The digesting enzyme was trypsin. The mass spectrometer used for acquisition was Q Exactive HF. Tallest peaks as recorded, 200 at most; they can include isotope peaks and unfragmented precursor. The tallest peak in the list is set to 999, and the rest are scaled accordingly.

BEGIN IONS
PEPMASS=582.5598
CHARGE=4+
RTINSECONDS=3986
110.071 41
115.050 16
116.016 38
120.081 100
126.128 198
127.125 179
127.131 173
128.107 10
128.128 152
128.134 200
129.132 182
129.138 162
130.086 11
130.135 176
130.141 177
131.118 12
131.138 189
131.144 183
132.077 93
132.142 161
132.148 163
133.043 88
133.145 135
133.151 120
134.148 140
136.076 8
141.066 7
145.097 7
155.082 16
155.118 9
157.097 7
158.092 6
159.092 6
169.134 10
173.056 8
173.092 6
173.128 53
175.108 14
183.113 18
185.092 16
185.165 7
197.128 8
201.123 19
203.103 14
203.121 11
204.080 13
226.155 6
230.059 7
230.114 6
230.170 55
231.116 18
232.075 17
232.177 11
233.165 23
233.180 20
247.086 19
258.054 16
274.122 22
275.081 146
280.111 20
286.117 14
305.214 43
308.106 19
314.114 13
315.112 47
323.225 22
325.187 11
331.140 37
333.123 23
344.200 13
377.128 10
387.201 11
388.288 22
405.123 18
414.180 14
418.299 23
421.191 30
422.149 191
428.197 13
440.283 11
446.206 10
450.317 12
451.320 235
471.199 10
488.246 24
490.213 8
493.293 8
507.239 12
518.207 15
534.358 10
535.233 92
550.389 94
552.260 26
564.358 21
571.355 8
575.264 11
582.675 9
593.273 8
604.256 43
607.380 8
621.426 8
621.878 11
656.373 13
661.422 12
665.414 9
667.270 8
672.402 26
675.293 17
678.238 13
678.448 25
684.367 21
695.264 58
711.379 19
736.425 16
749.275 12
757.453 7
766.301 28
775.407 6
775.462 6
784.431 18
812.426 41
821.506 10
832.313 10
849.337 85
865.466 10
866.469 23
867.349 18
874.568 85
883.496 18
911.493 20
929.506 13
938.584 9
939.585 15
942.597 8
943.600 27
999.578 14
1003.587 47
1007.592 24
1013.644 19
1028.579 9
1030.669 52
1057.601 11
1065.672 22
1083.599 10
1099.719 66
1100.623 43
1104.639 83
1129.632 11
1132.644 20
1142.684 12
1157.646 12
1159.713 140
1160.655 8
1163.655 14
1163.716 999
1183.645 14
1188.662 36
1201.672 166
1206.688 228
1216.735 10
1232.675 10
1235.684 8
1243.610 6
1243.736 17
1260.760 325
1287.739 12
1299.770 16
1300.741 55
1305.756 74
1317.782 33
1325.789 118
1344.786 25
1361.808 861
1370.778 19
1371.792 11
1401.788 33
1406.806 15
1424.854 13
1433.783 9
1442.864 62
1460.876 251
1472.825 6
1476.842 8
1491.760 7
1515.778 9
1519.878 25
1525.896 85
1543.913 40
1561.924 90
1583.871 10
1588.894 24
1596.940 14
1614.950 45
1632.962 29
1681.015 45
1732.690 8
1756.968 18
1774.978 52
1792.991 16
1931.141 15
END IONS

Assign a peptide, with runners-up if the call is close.
NC[+57.0215]FLC[+57.0215]ATVTTERPVQVK[+304.2071] 99%

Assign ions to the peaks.
1361.808 is y_9+; 1260.760 is y_8+; 1460.876 is y_10+; 451.320 is y_1+; 128.134 is reporter ion; 126.128 is reporter ion; 422.149 is b_3+; 131.138 is reporter ion; 131.144 is reporter ion; 129.132 is reporter ion; 127.125 is reporter ion; 130.141 is reporter ion; 130.135 is reporter ion; 127.131 is reporter ion; 132.148 is reporter ion; 129.138 is reporter ion; 132.142 is reporter ion; 128.128 is reporter ion; 275.081 is b_2+; 134.148 is reporter ion; 1159.713 is y_7+; 133.145 is reporter ion; 133.151 is reporter ion; 120.081 is immonium F; 550.389 is y_2+; 535.233 is b_4+; 1561.924 is y_11+; 133.043 is immonium C(cam); 849.337 is b_7-H2O+; 874.568 is y_5+; 1442.864 is y_10-H2O+; 695.264 is b_5+; 173.128 is internal TV-CO; 1774.978 is y_13-H2O+; 1030.669 is y_6+; 315.112 is internal C[+57.0215]AT-H2O; 1614.950 is y_12-H2O+; 305.214 is cleaved tag; 1543.913 is y_11-H2O+; 421.191 is internal C[+57.0215]FL; 1632.962 is y_12+; 766.301 is b_6+; 672.402 is y_9-H2O++; 1344.786 is y_9-NH3+; 678.448 is y_3+; 488.246 is internal TTER; 333.123 is internal C[+57.0215]AT; 274.122 is internal LC[+57.0215]; 280.111 is internal C[+57.0215]F-CO; 308.106 is internal C[+57.0215]F; 201.123 is internal TV; 1013.644 is y_6-NH3+; 247.086 is a_2+; 867.349 is b_7+; 183.113 is internal TV-H2O; 405.123 is b_3-NH3+; 232.075 is internal C[+57.0215]A; 1243.736 is y_8-NH3+; 155.082 is internal AT-H2O; 185.092 is internal TT-H2O; 1792.991 is y_13+; 258.054 is b_2-NH3+; 518.207 is b_4-NH3+; 203.103 is internal TT; 175.108 is internal TT-CO; 204.080 is internal C[+57.0215]A-CO; 678.238 is b_5-NH3+; 507.239 is a_4+; 1142.684 is y_7-NH3+; 661.422 is y_3-NH3+; 749.275 is b_6-NH3+; 325.187 is internal PVQ; 387.201 is internal TER; 621.878 is y_8-H2O++; 169.134 is internal PV-CO; 446.206 is internal LC[+57.0215]AT; 667.270 is a_5+; 197.128 is internal PV; 571.355 is y_7-H2O++; 145.097 is internal AT-CO; 173.092 is internal AT

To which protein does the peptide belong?
Exocyst complex component 1 (Exoc1, A0A8I5ZLJ5), residues 35 to 51.

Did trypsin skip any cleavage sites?
No, none.